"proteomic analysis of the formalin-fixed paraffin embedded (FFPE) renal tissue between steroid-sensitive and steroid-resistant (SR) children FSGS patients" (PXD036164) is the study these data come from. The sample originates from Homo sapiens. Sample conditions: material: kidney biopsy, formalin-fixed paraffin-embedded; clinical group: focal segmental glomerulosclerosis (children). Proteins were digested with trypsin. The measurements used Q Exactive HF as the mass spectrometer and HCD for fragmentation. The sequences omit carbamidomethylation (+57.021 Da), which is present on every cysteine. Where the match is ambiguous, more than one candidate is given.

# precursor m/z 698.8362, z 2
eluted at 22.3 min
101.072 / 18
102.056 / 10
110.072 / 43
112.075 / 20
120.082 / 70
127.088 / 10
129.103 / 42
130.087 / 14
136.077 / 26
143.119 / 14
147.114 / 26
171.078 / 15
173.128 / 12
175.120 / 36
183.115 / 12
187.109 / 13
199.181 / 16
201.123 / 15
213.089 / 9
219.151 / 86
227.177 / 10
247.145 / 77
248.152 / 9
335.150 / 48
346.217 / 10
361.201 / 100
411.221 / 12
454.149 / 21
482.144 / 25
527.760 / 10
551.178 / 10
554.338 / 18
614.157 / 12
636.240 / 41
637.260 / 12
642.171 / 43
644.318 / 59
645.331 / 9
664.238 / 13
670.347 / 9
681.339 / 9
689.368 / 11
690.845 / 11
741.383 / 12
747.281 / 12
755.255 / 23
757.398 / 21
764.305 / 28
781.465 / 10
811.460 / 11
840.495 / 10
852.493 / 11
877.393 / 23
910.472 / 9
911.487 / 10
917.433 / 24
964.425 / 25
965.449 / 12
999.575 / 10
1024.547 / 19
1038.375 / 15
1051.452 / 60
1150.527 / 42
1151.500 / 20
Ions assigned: a2 (219.151), b2 (247.145), imm F (120.082), y9 (1051.452), y2 (335.150), y10 (1150.527), y5 (636.240), y1 (175.120), y6 (764.305), y8 (964.425), y7 (877.393), imm Q (101.072), y6-17 (747.281), imm E (102.056), b3 (346.217)
Sequences that fit:
* FVVSSLQGEDCR (high)
Chemical formula: C58H93N17O21S; Monoisotopic mass: 1395.6453 Da; Precursor error: +9.0 ppm; Protein match: COMM domain-containing protein 5 (COMMD5, Q9GZQ3); Species: Homo sapiens; Neutral mass: 1395.658 Da